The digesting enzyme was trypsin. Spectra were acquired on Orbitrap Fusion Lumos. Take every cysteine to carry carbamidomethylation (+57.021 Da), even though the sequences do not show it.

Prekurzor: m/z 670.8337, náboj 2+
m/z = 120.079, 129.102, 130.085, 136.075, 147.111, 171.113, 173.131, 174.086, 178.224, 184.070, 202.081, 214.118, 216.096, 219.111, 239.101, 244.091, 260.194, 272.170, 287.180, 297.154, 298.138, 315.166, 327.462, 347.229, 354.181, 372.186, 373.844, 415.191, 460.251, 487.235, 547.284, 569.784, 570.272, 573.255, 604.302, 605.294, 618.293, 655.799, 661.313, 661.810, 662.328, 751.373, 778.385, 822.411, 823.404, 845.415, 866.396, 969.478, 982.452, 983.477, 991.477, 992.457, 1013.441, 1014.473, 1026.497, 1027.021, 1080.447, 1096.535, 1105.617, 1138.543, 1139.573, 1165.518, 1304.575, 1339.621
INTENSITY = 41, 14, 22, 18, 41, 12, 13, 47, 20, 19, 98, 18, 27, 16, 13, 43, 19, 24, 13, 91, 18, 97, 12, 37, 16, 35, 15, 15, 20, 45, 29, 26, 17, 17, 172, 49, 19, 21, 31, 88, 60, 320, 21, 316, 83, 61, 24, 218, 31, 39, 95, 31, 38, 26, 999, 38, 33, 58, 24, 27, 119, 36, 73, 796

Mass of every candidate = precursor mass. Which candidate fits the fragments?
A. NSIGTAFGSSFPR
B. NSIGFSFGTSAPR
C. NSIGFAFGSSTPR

NSIGFAFGSSTPR, labeled C.

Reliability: 99%
Ion assignments:
120.08  immonium F
171.11  int(IG)
174.09  a2
184.07  b2-H2O
202.08  b2
219.11  int(FA)
272.17  y2
297.15  b3-H2O
298.14  b3-NH3
315.17  b3
354.18  b4-H2O
372.19  b4
460.25  y4
547.28  y5
604.30  y6
605.29  y12-NH3++
662.33  precursor-NH3++
751.37  y7
822.41  y8
969.48  y9
1026.50  y10
1139.57  y11